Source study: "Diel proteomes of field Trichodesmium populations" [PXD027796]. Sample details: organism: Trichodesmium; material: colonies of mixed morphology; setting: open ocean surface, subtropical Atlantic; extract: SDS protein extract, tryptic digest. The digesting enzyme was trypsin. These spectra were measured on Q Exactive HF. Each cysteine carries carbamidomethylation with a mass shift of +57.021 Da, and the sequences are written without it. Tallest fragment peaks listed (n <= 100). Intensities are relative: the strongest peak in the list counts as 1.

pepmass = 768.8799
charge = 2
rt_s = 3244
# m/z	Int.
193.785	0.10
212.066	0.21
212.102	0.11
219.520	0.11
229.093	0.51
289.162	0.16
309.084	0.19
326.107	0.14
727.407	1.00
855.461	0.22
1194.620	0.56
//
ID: NNNPNQQPVELNR (very likely)
Modifications: none
Bonds covered: 5 of 12
Peak annotations:
m/z 212.066: b2-NH3
m/z 212.102: internal-NP
m/z 229.093: b2
m/z 289.162: y2
m/z 326.107: b3-NH3
m/z 727.407: y6
m/z 855.461: y7
m/z 1194.620: y10